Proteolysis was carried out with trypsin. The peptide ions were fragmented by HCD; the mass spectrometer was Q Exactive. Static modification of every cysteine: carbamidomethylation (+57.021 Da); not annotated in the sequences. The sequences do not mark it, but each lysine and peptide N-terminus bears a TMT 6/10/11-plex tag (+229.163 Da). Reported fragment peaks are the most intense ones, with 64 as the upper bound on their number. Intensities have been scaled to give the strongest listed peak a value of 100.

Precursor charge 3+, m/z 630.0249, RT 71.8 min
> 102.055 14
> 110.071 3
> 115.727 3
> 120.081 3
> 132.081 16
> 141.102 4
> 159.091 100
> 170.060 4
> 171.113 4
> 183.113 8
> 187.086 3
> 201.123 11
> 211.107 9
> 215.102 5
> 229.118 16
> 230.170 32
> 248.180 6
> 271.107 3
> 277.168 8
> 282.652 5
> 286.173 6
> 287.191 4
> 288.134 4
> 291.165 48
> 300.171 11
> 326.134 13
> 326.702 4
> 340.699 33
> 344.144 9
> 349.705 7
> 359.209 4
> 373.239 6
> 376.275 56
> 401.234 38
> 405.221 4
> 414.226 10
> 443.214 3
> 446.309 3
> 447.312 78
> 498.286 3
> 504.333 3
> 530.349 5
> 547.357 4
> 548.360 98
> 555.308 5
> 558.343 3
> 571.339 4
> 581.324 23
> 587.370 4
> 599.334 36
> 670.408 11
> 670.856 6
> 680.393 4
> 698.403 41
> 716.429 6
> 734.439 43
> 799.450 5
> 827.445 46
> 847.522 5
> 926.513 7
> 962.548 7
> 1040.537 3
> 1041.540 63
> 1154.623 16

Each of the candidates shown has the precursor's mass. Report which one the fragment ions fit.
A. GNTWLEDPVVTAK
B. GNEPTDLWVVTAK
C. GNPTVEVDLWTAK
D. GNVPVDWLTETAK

The answer is C, GNPTVEVDLWTAK. Count of matched b and y ions: 5 for A, 5 for B, 15 for C and 5 for D.

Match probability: 99%
Annotated peaks:
y1: 376.275
y2: 447.312
y3: 548.360
y4: 734.439
y5: 847.522
y6: 962.548
b1: 287.191
b2: 401.234
b3: 498.286
b4: 599.334
b5: 698.403
b6: 827.445
b7: 926.513
b8: 1041.540
b9: 1154.623
y3-H2O: 530.349
y4-H2O: 716.429
y4-NH3^2+: 359.209
b4-H2O: 581.324
b5-H2O: 680.393
a2: 373.239
a4: 571.339
a5: 670.408
a6: 799.450
internal TV-H2O: 183.113
internal TV: 201.123
internal VE-H2O: 211.107
internal VD: 215.102
internal VE: 229.118
internal WT: 288.134
internal LW: 300.171
internal EVD-H2O: 326.134
internal EVD: 344.144
internal VEVD: 443.214
imm(E): 102.055
imm(W): 159.091
intact tag: 230.170